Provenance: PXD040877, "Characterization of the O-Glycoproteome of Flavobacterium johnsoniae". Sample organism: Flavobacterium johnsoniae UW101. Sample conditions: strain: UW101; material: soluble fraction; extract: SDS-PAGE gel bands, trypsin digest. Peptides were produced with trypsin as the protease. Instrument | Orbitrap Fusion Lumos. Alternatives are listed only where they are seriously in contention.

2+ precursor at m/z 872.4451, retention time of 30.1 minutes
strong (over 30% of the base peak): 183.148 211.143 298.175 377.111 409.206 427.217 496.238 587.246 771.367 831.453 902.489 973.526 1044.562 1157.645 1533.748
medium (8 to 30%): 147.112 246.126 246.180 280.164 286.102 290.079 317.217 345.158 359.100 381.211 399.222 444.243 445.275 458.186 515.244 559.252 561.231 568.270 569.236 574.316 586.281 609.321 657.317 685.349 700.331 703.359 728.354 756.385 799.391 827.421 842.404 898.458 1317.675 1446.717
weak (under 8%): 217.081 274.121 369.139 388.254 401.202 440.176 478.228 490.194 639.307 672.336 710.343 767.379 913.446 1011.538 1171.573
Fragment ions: y1 +K at 147.112 | y2 +V at 246.180 | y3 +A at 317.217 | y4 +A at 388.254 | y5 +G at 445.275 | y6 +E at 574.316 | y7 +E at 703.359 | y8 +K at 831.453 | y9 +A at 902.489 | y10 +A at 973.526 | y11 +A at 1044.562 | y12 +L at 1157.645 | y13 +C[Carbamidomethyl] at 1317.675 | y14 +E at 1446.717 | y15 +S at 1533.748 | y15++ at 767.379 | b2 +[Delta:H(2)C(2)]-LA at 211.143 | b3 +S at 298.175 | b4 +E at 427.217 | b5 +C[Carbamidomethyl] at 587.246 | b6 +L at 700.331 | b7 +A at 771.367 | b8 +A at 842.404 | b9 +A at 913.446 | b16++ at 799.391 | y7-H2O at 685.349 | b3-H2O at 280.164 | b4-H2O at 409.206 | b5-H2O at 569.236 | a2 at 183.148 | a4 at 399.222 | a5 at 559.252 | a6 at 672.336 | SE internal at 217.081 | C[Carbamidomethyl]L-CO internal at 246.126 | C[Carbamidomethyl]L internal at 274.121 | EC[Carbamidomethyl] internal at 290.079 | C[Carbamidomethyl]LA internal at 345.158 | SEC[Carbamidomethyl]-H2O internal at 359.100 | SEC[Carbamidomethyl] internal at 377.111 | SEC[Carbamidomethyl]L internal at 490.194
Proposed sequence: [Delta:H(2)C(2)]-LASEC[Carbamidomethyl]LAAAKEEGAAVK
How sure: 90%
Runners-up: none in contention
Calculated mass: 1742.8873 Da | Precursor error: -6.7 ppm | Share of listed intensity explained: 78% | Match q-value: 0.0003 | Protein's organism: Flavobacterium johnsoniae | Neutral mass: 1742.876 Da | Order not shown by the fragments: L1-A2